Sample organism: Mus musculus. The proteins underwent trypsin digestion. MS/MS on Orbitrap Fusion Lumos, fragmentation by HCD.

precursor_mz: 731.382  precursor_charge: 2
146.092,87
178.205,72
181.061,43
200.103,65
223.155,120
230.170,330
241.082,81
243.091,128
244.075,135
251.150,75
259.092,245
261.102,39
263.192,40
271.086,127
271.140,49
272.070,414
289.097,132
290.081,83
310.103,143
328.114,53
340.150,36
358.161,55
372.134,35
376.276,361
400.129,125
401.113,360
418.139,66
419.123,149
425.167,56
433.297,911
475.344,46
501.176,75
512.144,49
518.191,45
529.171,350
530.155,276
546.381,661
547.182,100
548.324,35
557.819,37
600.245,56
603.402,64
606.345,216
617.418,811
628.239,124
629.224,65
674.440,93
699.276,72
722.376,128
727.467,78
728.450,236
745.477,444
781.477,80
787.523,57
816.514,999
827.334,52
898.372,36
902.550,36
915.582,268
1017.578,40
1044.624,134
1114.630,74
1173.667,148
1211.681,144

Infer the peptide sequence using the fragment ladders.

A neutral mass of 1460.749 Da follows from the precursor at m/z 731.382 with charge 2+.

Take water plus a proton (19.018) as the start and read the y series from the C-terminus:
y1 376.276: +357.258 = K(+229.16)
y2 433.297: +57.021 = G
y3 546.381: +113.084 = L/I
y4 617.418: +71.037 = A
y5 745.477: +128.059 = Q
y6 816.514: +71.037 = A
y7 915.582: +99.068 = V
y8 1044.624: +129.042 = E
y9 1173.667: +129.043 = E
MH+ - last y ion: 288.09 = a gap that may be C(+57.02) + Q (this step gives no order)

b series, read from the N-terminus, starting from a proton (1.007):
b2 289.097: +288.090 = a gap that may be C(+57.02) + Q (this step gives no order)
b3 418.139: +129.042 = E
b4 547.182: +129.043 = E

That gives [288.090]EEVAQALGK(tmt); these steps do not settle the rest. Each L may be isoleucine.

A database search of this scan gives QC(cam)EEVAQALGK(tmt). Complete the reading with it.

The gap of 288.090 is QC(cam), calculated 288.089.
The peptide's calculated mass is 1460.750 Da.

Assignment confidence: 99%
Fragment matches: {"int. AQ": 200.103, "whole tag": 230.170, "int. EE-H2O": 241.082, "int. EE": 259.092, "a2": 261.102, "b2-H2O": 271.086, "int. AQA": 271.140, "b2-NH3": 272.070, "b2": 289.097, "int. C(cam)E": 290.081, "int. EEV-H2O": 340.150, "int. EEV": 358.161, "y1": 376.276, "b3-H2O": 400.129, "b3-NH3": 401.113, "b3": 418.139, "int. C(cam)EE": 419.123, "y2": 433.297, "int. C(cam)EEV": 518.191, "b4-H2O": 529.171, "b4-NH3": 530.155, "y3": 546.381, "b4": 547.182, "y4": 617.418, "b5-H2O": 628.239, "b5-NH3": 629.224, "b6-H2O": 699.276, "precursor-H2O 2+": 722.376, "y5-NH3": 728.450, "y5": 745.477, "y6": 816.514, "b7-H2O": 827.334, "b8-H2O": 898.372, "y7": 915.582, "y8": 1044.624, "y9": 1173.667}